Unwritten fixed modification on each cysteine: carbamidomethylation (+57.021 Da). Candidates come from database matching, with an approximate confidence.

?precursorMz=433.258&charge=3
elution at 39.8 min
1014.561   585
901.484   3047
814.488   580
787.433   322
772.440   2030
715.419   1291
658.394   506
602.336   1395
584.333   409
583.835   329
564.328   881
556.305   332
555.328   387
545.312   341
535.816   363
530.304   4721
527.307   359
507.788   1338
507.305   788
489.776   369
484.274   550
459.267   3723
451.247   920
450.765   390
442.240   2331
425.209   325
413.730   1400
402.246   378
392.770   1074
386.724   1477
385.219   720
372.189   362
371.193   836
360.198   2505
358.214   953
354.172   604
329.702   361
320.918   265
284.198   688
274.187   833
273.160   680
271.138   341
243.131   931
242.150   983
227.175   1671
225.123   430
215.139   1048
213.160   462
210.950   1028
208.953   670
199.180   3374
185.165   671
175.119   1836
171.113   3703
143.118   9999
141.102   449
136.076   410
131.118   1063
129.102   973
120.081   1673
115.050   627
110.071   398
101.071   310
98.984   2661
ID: AVLLEK[GG]AGQVR
Match probability: 99%
Elemental formula: C56H100N18O17
Monoisotopic mass: 1296.7514 Da
Backbone bonds with an ion: 9 of 10
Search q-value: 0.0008
Order not fixed by the main ion series: A1-V2
What each peak is: 175.12 = y(1); 274.19 = y(2); 402.25 = y(3); 459.27 = y(4); 530.30 = y(5); 772.44 = y(6); 386.72 = y(6)²⁺; 901.48 = y(7); 451.25 = y(7)²⁺; 1014.56 = y(8); 507.79 = y(8)²⁺; 564.33 = y(9)²⁺; 171.11 = b(2); 284.20 = b(3); 385.22 = y(3)-NH3; 442.24 = y(4)-NH3; 555.33 = y(9)-H2O²⁺; 143.12 = a(2); 185.17 = internal VL-CO; 199.18 = internal LL-CO; 213.16 = internal VL; 215.14 = internal LE-CO; 225.12 = internal LE-H2O; 227.18 = internal LL; 243.13 = internal LE; 372.19 = internal EK[GG]; 556.31 = internal LEK[GG]A; 101.07 = Q immonium

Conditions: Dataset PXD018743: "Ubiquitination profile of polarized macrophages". This one is from Mus musculus. Sample details: material: macrophages; treatment: vehicle (PBS); extract: K-ε-GG ubiquitin remnant peptide enrichment. Digest: trypsin. MS instrument: Q Exactive | fragmentation: HCD.